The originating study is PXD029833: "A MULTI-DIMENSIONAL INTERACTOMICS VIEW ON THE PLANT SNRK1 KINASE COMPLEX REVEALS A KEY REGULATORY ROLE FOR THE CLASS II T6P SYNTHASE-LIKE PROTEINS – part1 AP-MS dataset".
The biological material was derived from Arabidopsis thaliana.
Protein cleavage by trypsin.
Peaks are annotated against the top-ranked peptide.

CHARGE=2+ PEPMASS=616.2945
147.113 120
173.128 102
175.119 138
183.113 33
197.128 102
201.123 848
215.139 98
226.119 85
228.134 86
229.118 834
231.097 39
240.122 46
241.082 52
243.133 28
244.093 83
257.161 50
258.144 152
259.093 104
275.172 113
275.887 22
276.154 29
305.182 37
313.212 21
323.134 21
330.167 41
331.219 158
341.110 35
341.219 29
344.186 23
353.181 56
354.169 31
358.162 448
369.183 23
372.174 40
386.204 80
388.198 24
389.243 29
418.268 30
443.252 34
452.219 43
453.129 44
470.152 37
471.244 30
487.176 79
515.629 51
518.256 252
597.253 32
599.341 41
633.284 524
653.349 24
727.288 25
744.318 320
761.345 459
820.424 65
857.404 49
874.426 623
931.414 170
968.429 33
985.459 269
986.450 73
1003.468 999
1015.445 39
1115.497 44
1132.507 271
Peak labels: y_1 at 147.113, y_2 at 275.172, y_4 at 518.256, y_5 at 633.284, y_6 at 761.345, y_7 at 874.426, y_8 at 1003.468, y_9 at 1132.507, b_2 at 229.118, b_3 at 358.162, b_4 at 471.244, y_2-H2O at 257.161, y_2-NH3 at 258.144, y_3-H2O at 386.204, y_6-NH3 at 744.318, y_7-NH3 at 857.404, y_8-H2O at 985.459, y_8-NH3 at 986.450, a_2 at 201.123, a_3 at 330.167, a_4 at 443.252, internal EL-CO at 215.139, internal EE-CO at 231.097, internal EE-H2O at 241.082, internal EL at 243.133, internal QD at 244.093, internal EE at 259.093, internal EEL at 372.174, internal QDNE at 487.176
Best hit: VEELQDNEQK
Confidence: very high
Mods: none
Molecular formula: C50H82N14O22
Precursor mass error: +1.3 ppm
Bond coverage: 8 of 9
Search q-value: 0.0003
Neutral mass: 1230.574 Da
Stretches of unproven order: N7-E8